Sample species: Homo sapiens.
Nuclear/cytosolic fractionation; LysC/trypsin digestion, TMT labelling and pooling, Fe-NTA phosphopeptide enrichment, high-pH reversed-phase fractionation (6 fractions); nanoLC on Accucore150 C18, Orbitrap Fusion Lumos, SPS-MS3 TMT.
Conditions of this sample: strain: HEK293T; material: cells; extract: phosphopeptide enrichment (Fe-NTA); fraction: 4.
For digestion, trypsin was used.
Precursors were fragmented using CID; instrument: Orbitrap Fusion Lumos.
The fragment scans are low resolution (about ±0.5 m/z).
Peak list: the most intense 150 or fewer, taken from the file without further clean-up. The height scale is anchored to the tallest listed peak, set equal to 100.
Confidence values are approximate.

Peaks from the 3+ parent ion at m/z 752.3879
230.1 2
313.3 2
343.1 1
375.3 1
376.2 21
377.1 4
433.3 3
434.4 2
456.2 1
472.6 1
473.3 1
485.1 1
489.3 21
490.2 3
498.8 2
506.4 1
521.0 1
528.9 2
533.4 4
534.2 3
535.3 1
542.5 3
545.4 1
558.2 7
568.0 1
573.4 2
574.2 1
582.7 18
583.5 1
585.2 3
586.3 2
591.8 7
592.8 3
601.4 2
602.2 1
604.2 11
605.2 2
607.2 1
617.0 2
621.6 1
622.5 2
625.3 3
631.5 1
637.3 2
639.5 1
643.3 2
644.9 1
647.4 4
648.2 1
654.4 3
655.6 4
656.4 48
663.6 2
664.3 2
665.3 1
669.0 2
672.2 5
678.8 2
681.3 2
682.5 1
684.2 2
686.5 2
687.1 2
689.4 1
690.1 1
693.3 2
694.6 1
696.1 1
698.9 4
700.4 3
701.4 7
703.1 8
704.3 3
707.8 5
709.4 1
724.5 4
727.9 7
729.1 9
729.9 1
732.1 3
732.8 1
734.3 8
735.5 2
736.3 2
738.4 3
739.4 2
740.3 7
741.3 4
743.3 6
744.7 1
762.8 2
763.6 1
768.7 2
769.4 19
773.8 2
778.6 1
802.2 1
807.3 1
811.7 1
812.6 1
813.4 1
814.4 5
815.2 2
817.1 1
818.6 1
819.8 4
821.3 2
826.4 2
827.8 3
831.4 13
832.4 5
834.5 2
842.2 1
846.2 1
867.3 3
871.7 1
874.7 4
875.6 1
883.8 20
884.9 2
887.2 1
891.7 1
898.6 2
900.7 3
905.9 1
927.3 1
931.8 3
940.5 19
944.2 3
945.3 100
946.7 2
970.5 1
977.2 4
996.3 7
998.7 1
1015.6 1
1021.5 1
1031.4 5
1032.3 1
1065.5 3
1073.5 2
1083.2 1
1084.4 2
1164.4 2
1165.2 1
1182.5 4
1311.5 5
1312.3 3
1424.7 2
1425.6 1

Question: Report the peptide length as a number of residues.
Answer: It contains 15 residues.

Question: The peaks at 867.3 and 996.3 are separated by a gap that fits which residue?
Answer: The spacing comes out at 129.0. That corresponds to glutamate (E), residue mass 129.0.

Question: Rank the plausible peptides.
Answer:
#1 [+229.1629]-S[+79.9663]VENQESVEIINDLK[+229.1629], 0.99

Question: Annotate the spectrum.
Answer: 376.2 y(1), 377.1 y(1) M+1, 489.3 y(2), 490.2 y(2) M+1, 582.7 b(8)-H2O++, 591.8 b(8)++, 604.2 y(3), 605.2 y(3) M+1, 625.3 b(3), 656.4 b(9)++, 700.4 y(4)-H2O, 769.4 b(11)++ or b(5)-H3PO4, 814.4 y(5)-NH3, 815.2 y(5)-NH3 M+1, 826.4 b(12)++, 831.4 y(5), 832.4 y(5) M+1, 867.3 b(5), 883.8 b(13)++, 940.5 b(14)++, 996.3 b(6), 1182.5 b(8), 1311.5 b(9), 1312.3 b(9) M+1, 1424.7 b(10), 1425.6 b(10) M+1

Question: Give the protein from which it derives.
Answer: Protein ELYS (AHCTF1, Q8WYP5), residues 1878 to 1892.

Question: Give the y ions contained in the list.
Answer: y1, y2, y3 and y5.

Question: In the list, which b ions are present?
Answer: b3, b5, b6, b8, b9, b10, b12, b13 and b14.